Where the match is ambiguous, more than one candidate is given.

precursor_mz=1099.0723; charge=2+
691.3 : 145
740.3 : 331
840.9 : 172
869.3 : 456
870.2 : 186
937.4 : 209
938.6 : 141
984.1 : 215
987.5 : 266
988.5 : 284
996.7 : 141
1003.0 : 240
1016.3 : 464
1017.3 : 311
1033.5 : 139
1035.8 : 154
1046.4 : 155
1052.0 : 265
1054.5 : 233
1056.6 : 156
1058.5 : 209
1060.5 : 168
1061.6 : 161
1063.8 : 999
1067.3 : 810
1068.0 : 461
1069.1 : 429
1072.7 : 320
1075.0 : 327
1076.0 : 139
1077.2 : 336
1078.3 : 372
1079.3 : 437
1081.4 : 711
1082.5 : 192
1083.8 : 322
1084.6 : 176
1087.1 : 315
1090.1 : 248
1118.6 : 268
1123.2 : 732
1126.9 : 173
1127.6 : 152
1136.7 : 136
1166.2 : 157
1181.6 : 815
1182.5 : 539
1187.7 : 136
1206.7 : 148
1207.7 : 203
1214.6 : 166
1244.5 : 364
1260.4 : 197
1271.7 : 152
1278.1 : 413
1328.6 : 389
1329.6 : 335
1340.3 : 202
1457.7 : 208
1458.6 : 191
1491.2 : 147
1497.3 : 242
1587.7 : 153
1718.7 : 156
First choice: [TMT6plex]-SYMEEFPFPYYIILR, probability 90%
Modifications: a TMT 6/10/11-plex tag on the N-terminus
Molecular formula: C105[13C]4H154N19[15N]O26S
Theoretical neutral mass: 2196.1168 Da
Precursor mass error: +6.0 ppm
Explained intensity: 29%
Backbone bonds with an ion: 4 of 14
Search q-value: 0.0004
From protein: Midasin (MDN1, Q9NU22)
Location: 5556-5570
Protein's organism: Homo sapiens
Order not shown by the fragments: S1-E4, P7-F8, P9-R15
Fragment assignments:
1181.6,y9
1182.5,y9+i
1016.3,b6
869.3,b5
1328.6,y10
1329.6,y10+i
740.3,b4
1017.3,b6+i
988.5,a6
1090.1,precursor-18^2
937.4,y7
1457.7,y11
1260.4,b8
1458.6,y11+i
870.2,b5+i
938.6,y7+i

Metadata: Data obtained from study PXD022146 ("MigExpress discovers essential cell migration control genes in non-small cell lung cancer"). Taxonomy: Homo sapiens. Experimental condition: material: cultured cells (cell lysate); medium: RPMI with 10% FBS. The sample was digested using trypsin. Instrument: Orbitrap Fusion Lumos (fragmentation by CID). Low-resolution MS/MS; allow 0.5 m/z on fragment masses.